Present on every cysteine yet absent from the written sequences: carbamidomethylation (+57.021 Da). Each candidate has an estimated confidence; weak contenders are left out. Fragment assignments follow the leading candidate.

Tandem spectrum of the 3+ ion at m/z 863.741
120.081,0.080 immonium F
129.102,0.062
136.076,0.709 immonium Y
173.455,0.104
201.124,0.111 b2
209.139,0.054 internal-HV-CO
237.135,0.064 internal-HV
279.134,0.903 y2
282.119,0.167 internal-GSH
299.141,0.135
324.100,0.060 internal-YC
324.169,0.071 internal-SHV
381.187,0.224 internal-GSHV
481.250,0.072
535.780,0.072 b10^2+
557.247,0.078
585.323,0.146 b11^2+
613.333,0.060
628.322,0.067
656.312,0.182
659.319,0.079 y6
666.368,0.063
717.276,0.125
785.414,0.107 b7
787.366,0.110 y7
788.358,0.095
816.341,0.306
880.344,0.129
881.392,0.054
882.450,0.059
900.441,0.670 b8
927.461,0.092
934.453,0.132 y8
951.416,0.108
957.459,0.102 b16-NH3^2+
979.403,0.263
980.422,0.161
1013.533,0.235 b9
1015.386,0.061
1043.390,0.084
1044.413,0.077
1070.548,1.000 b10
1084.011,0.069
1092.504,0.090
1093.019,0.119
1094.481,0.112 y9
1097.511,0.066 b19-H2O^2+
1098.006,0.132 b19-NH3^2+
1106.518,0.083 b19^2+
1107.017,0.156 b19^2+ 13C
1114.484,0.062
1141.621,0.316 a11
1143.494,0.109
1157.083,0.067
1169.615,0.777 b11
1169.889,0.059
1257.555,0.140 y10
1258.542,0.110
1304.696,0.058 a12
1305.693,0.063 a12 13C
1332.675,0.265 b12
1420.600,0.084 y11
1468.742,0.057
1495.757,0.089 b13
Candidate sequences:
1. ISRVEAEDLGVYYCFQGSHVPY	99%
PTMs: only the fixed ones
Elemental formula: C117H169N29O36S
Calculated monoisotopic mass: 2588.2006 Da
Measured neutral mass: 2588.201 Da
Termini: one end was not made by the enzyme

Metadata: The digest was prepared with trypsin. Tandem mass spectra were obtained on Orbitrap Fusion by means of HCD fragmentation.